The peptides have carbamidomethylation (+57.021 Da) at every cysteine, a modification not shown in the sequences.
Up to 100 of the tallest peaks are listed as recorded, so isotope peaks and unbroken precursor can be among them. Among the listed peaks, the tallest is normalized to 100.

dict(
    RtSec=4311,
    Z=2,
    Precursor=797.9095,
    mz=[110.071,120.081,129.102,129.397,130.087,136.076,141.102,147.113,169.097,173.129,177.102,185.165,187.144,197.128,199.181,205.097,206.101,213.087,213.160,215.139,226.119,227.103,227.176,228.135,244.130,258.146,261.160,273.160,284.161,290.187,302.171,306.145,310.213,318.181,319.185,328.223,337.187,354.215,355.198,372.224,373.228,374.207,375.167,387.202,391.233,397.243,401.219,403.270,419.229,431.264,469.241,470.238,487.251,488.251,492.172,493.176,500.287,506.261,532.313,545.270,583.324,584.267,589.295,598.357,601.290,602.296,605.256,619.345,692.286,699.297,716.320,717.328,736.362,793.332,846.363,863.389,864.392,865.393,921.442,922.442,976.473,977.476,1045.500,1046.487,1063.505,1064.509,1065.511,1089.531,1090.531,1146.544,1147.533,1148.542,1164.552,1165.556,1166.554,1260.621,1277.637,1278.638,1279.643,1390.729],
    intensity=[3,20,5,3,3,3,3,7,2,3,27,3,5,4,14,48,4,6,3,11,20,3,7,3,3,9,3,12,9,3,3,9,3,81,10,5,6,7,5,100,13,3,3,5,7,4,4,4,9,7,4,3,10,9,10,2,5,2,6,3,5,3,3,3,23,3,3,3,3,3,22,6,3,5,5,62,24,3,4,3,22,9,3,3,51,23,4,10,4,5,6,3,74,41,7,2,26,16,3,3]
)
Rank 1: GFIITSIFDNDPQK - 99%
PTMs: none | Calculated monoisotopic mass: 1593.8039 Da | Precursor error: +0.4 ppm | Intensity explained: 85% | Order not fixed by the main ion series: G1-F2, P12-Q13
Explained peaks: 372.224 y3+; 318.181 b3+; 1164.552 y10+; 863.389 y7+; 1063.505 y9+; 205.097 b2+; 1165.556 y10+ iso1; 177.102 a2+; 1277.637 y11+; 864.392 y7+ iso1; 601.290 y5+; 1064.509 y9+ iso1; 716.320 y6+; 976.473 y8+; 226.119 int PQ; 120.081 immonium F; 1278.638 y11+ iso1; 199.181 int II-CO; 373.228 y3+ iso1; 215.139 int IT; 319.185 b3+ iso1; 492.172 int FDND; 487.251 y4+; 258.146 y2-NH3+; 284.161 int ITS-H2O; 977.476 y8+ iso1; 227.176 int II; 147.113 y1+; 431.264 b4+; 1166.554 y10+ iso2; 354.215 y3-H2O+; 532.313 b5+; 213.087 int DP; 1147.533 y10-NH3+; 717.328 y6+ iso1; 355.198 y3-NH3+; 1146.544 y10-H2O+; 846.363 y7-NH3+; 129.102 y1-H2O+; 328.223 int IIT; 187.144 int IT-CO; 1065.511 y9+ iso2; 197.128 int IT-H2O; 403.270 a4+; 469.241 y4-H2O+; 206.101 b2+ iso1; 310.213 int IIT-H2O; 261.160 int FI; 699.297 y6-NH3+; 1279.643 y11+ iso2; 602.296 y5+ iso1; 302.171 int ITS; 584.267 y5-NH3+; 1148.542 y10-NH3+ iso1; 865.393 y7+ iso2; 1045.500 y9-H2O+; 130.087 y1-NH3+; 290.187 a3+; 1390.729 y12+; 619.345 b6+; 1046.487 y9-NH3+; 1260.621 y11-NH3+; 493.176 int FDND iso1
Another precursor seems to contribute: SGIVQIVFNPDMPANAFNQAEK [z=3] - 589.295 y5+; 598.357 b6+; 736.362 y6+; 921.442 y8+; 1089.531 y10+

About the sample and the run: Digest: trypsin. Instrument used: Orbitrap Exploris 480. Fragmentation used: HCD.